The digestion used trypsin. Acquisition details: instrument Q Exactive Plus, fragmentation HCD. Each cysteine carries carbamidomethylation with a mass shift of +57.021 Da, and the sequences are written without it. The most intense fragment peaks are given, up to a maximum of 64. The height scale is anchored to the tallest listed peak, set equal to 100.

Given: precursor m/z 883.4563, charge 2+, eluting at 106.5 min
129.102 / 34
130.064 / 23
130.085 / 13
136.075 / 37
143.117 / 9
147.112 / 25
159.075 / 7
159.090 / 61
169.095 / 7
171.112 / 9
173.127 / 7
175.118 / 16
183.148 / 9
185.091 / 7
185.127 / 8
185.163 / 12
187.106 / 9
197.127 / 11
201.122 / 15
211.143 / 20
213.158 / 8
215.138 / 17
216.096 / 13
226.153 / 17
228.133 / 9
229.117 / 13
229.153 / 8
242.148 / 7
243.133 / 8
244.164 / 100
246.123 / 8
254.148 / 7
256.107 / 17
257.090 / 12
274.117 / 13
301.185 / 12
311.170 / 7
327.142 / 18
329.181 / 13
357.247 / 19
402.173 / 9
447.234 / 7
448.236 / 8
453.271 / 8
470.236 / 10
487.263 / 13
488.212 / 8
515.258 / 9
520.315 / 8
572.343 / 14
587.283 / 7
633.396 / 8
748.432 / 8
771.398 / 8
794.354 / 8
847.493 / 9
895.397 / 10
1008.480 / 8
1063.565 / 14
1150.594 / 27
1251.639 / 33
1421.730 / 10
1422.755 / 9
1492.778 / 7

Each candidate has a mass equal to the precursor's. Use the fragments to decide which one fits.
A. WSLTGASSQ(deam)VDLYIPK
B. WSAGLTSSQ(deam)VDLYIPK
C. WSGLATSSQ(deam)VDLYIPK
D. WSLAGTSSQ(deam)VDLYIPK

B.

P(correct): 95%
Ion assignments:
* 129.102 = y(1)-H2O+
* 130.085 = y(1)-NH3+
* 136.075 = immonium Y
* 143.117 = internal-GL-CO
* 147.112 = y(1)+
* 159.075 = internal-SA
* 159.090 = immonium W
* 171.112 = internal-GL
* 183.148 = internal-IP-CO
* 197.127 = internal-LT-H2O
* 201.122 = internal-Q(deam)V-CO
* 211.143 = internal-IP
* 215.138 = internal-LT
* 216.096 = internal-SAG
* 226.153 = y(2)-H2O+
* 229.117 = internal-Q(deam)V
* 242.148 = internal-AGL
* 244.164 = y(2)+
* 246.123 = a(2)+
* 256.107 = b(2)-H2O+
* 274.117 = b(2)+
* 327.142 = b(3)-H2O+
* 329.181 = internal-SAGL
* 357.247 = y(3)+
* 402.173 = b(4)+
* 487.263 = a(5)+
* 515.258 = b(5)+
* 520.315 = y(4)+
* 633.396 = y(5)+
* 748.432 = y(6)+
* 847.493 = y(7)+
* 1063.565 = y(9)+
* 1150.594 = y(10)+
* 1251.639 = y(11)+
* 1421.730 = y(13)+
* 1492.778 = y(14)+